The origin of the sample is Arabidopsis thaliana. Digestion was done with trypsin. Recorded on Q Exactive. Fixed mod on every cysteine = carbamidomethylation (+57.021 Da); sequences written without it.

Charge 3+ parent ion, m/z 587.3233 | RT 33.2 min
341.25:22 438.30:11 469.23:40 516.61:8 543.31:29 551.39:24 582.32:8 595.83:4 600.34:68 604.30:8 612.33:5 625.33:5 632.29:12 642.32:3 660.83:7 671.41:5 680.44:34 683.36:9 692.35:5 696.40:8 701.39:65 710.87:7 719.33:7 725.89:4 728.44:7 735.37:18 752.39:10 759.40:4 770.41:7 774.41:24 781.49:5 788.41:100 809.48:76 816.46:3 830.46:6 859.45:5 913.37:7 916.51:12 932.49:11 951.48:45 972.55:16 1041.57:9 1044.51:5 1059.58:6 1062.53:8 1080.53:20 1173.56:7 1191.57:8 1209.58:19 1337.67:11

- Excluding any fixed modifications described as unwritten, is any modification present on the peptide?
  Negative.

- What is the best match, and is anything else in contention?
  KVIPLEEYSTGPEGLK 99%

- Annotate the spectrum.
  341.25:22[b3] 438.30:11[b4] 469.23:40[none] 516.61:8[none] 543.31:29[y5] 551.39:24[b5] 582.32:8[y6-H2O] 595.83:4[none] 600.34:68[y6] 604.30:8[none] 612.33:5[none] 625.33:5[none] 632.29:12[internal-PLEEY] 642.32:3[none] 660.83:7[none] 671.41:5[none] 680.44:34[b6] 683.36:9[y7-H2O] 692.35:5[none] 696.40:8[none] 701.39:65[y7] 710.87:7[none] 719.33:7[internal-PLEEYS] 725.89:4[none] 728.44:7[none] 735.37:18[none] 752.39:10[none] 759.40:4[none] 770.41:7[y8-H2O] 774.41:24[none] 781.49:5[a7] 788.41:100[y8] 809.48:76[b7] 816.46:3[none] 830.46:6[none] 859.45:5[none] 913.37:7[none] 916.51:12[none] 932.49:11[none] 951.48:45[y9] 972.55:16[b8] 1041.57:9[b9-H2O] 1044.51:5[none] 1059.58:6[b9] 1062.53:8[y10-H2O] 1080.53:20[y10] 1173.56:7[none] 1191.57:8[y11-H2O] 1209.58:19[y11] 1337.67:11[none]

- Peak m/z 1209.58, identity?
  m/z 1209.58 is y11: the last 11 residues (EEYSTGPEGLK), charge 1+.

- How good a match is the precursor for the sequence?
  The m/z calculates to 587.3207, so the error is +4.4 ppm.

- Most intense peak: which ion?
  For m/z 788.41, the assignment is y8: the last 8 residues (STGPEGLK), charge 1+.